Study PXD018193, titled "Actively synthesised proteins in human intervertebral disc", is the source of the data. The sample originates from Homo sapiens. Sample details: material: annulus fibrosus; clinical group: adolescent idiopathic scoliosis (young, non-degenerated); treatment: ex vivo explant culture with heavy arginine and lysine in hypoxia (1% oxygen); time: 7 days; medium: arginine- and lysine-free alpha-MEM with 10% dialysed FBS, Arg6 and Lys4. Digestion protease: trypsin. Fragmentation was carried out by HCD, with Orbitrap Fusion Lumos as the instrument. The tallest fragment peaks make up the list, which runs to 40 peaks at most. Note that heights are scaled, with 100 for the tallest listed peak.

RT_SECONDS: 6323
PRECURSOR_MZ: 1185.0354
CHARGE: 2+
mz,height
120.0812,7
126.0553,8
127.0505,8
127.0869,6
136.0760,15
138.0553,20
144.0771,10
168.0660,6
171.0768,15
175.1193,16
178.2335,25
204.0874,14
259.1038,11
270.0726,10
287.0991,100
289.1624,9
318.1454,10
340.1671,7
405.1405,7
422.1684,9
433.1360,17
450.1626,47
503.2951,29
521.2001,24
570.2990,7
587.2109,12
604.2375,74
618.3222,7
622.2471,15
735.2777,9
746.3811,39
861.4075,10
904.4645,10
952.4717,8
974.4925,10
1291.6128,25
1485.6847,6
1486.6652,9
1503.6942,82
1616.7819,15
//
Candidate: (cam)-NDYATMLPDSTEIDQDTINR (0.75)
Neutral mass: 2368.056 Da
Annotated peaks:
175.1193	y1
289.1624	y2
503.2951	y4
618.3222	y5
746.3811	y6
861.4075	y7
974.4925	y8
1291.6128	y11
1503.6942	y13
1616.7819	y14
287.0991	b2
450.1626	b3
521.2001	b4
622.2471	b5
1485.6847	y13-H2O
1486.6652	y13-NH3
270.0726	b2-NH3
433.1360	b3-NH3
604.2375	b5-H2O
735.2777	b6-H2O
144.0771	a1
259.1038	a2
422.1684	a3
136.0760	immonium Y